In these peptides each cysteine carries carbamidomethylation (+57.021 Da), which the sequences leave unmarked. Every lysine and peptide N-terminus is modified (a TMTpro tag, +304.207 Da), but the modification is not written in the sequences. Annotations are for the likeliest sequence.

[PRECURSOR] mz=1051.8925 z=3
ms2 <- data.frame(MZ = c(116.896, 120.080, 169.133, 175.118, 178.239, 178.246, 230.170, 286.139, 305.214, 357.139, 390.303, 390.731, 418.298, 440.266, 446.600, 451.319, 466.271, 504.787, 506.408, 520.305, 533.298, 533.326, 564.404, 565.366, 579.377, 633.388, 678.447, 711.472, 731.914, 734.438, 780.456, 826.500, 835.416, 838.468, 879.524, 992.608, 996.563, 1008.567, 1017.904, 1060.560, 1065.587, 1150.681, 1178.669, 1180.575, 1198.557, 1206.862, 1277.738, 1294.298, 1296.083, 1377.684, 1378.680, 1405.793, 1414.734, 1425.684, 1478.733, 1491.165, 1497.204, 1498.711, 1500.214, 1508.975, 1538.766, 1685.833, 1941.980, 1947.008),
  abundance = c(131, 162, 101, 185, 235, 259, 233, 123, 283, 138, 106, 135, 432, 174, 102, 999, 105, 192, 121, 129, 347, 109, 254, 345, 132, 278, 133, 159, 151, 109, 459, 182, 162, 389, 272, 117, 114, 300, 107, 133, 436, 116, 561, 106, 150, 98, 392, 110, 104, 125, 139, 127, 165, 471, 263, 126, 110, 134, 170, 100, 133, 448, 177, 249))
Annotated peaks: 451.319 [y1], 564.404 [y2], 711.472 [y3], 826.500 [y4], 1060.560 [y6], 1377.684 [y9], 1478.733 [y10], 520.305 [b2], 633.388 [b3], 780.456 [b4], 879.524 [b5], 1008.567 [b6], 1065.587 [b7], 1178.669 [b8], 1277.738 [b9], 1405.793 [b10], 996.563 [y6-CH4SO], 1414.734 [y10-CH4SO], 1150.681 [a8], 286.139 [int VEG], 120.080 [imm(F)], 305.214 [intact tag], 1378.680 [y9 M+1]
Peptide call: SQLFVEGLVQGNVTSTESM[+15.9949]DFLK (confidence 0.99)
Modifications: oxidation on M19
Chemical formula: C127[13C]14H227N29[15N]4O45S
Theoretical neutral mass: 3152.6561 Da
Mass error: -0.1 ppm
Explained intensity: 45%
Backbone bonds with an ion: 16 of 22
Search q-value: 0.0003
From protein: Nardilysin (NRDC, O43847)
Position in protein: 853-875
Species: Homo sapiens
Observed mass: 3152.656 Da

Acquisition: Sample species: Homo sapiens. Experimental condition: strain: GSC456; material: glioblastoma stem cells; health: glioblastoma; fraction: 04. The enzyme used for digestion was trypsin. The fragmentation method was HCD, and the measurements were made on Orbitrap Fusion Lumos.